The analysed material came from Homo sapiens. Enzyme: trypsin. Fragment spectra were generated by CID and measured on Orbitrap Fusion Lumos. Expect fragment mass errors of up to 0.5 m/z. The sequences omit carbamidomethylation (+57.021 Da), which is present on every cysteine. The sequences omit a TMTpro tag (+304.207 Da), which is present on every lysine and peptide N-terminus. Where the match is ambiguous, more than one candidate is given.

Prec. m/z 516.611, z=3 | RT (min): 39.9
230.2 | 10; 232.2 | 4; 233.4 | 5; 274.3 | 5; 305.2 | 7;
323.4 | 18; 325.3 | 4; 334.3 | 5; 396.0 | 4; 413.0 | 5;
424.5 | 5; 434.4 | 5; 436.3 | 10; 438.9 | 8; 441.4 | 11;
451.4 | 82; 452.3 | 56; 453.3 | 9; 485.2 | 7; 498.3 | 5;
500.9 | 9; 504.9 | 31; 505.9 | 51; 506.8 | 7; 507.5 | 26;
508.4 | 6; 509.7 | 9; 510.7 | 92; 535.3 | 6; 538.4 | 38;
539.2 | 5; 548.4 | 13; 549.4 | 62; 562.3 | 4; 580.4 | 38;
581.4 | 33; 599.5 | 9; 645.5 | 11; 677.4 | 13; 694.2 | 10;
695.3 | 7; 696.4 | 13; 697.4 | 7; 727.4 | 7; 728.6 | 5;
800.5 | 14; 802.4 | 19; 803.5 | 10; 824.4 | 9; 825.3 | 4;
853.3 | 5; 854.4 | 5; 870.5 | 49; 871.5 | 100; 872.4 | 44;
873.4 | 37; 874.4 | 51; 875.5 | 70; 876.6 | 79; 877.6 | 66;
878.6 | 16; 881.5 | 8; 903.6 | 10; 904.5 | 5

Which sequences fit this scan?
{"GGEEFGESK": "high, 99%"}

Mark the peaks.
| m/z | ion |
|---|---|
| 434.4 | y1-NH3 |
| 436.3 | y5++ |
| 441.4 | b6++ |
| 451.4 | y1 |
| 500.9 | y6++ |
| 505.9 | b7++ |
| 510.7 | precursor-H2O+++ |
| 538.4 | y2 |
| 548.4 | b3 |
| 549.4 | b8++ |
| 677.4 | b4 |
| 824.4 | b5 |
| 825.3 | b5 M+1 |
| 871.5 | y5 |
| 872.4 | y5 M+1 |
| 881.5 | b6 |

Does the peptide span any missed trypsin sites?
None were missed.

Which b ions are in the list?
b3, b4, b5, b6, b7 and b8.

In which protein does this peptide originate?
E3 ubiquitin-protein ligase RNF213 (RNF213, Q63HN8), residues 404 to 412.

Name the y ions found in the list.
y1, y2, y5 and y6.